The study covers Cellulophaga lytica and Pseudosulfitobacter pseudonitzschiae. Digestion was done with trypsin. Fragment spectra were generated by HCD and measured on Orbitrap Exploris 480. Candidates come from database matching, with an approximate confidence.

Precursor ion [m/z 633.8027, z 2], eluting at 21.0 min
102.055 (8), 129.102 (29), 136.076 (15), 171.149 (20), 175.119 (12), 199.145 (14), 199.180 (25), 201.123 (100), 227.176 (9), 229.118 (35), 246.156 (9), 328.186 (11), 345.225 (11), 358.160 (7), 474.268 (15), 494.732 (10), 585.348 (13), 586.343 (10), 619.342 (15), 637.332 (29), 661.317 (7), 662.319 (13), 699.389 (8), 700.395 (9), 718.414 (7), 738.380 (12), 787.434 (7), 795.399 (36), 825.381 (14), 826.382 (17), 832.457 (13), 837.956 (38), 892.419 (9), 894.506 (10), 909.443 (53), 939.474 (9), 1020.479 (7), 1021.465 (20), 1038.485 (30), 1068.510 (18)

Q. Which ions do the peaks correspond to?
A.
imm. E	102.055
imm. Y	136.076
y1	175.119
a2	201.123
b2	229.118
y2	246.156
y3	345.225
b3	358.160
y4	474.268
y5	637.332
y6	738.380
y7	795.399
y8-NH3	892.419
y8	909.443
y9-H2O	1020.479
y9	1038.485

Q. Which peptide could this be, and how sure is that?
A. DLENGTYEVAR (very high, 99%)

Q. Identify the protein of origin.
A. Proline--tRNA ligase (proS, F0RGD6, Cellulophaga lytica), residues 368 to 378.

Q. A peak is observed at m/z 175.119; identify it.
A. m/z 175.119 is due to y1, that is, the last residue (R), charge 1+.

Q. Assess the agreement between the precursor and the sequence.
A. Using the theoretical m/z of 633.8017, one obtains an error of +1.6 ppm.

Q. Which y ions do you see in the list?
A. y1, y2, y3, y4, y5, y6, y7, y8 and y9.